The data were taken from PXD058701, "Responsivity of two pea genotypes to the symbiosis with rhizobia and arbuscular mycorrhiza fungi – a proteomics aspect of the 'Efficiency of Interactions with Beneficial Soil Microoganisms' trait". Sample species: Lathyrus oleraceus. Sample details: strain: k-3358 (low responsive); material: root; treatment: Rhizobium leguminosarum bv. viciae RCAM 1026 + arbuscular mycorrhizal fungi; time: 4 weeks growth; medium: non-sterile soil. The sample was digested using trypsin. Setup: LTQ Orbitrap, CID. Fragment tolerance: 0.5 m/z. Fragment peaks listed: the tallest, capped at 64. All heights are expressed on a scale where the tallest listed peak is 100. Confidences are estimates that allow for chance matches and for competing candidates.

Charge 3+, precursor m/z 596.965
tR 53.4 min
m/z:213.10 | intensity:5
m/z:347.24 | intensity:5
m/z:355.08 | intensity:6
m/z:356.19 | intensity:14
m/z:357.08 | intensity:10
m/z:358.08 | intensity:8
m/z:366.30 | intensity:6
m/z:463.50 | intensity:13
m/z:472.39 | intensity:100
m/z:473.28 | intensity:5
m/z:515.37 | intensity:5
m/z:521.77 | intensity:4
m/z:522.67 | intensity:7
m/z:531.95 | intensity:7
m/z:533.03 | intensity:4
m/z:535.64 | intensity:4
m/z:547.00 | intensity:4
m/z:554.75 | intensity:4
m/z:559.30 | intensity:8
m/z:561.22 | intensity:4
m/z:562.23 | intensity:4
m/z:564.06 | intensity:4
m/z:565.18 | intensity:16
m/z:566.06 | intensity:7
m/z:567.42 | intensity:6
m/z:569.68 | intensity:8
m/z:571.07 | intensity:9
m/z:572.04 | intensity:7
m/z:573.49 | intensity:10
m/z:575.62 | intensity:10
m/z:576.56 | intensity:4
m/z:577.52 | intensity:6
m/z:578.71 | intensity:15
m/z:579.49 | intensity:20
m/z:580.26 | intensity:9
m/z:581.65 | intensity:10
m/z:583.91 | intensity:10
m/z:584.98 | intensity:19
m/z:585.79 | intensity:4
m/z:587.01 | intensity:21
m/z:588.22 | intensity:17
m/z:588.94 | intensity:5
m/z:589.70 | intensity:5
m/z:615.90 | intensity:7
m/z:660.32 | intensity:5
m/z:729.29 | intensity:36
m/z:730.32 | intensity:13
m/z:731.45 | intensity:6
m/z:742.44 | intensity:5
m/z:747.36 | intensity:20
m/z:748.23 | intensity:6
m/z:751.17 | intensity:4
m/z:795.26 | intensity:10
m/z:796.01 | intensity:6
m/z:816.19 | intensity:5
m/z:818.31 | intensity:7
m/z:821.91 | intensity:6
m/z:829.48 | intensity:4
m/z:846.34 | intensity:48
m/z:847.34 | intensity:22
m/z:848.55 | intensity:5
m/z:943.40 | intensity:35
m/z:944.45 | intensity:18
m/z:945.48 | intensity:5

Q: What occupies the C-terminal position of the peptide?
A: Lysine [K].

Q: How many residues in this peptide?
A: Residue count: 17.

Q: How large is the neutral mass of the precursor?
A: 1787.873 Da [(m/z − 1.00728) × 3].

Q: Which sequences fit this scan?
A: RAESDTSVPDAANKAEK
Confidence in the match: 0.99
Also possible: none found

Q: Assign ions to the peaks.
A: {"y3": 347.24, "y10^2+": 521.77, "y12^2+": 615.90, "b5": 559.30, "b7": 747.36, "b16^2+": 821.91, "b7-H2O": 729.29, "y9^2+ or b9^2+": 472.39, "b11^2+ or y11^2+": 565.18, "y8 or b8": 846.34, "y9 or b9": 943.40, "b7-H2O iso1": 730.32, "b7 iso1": 748.23}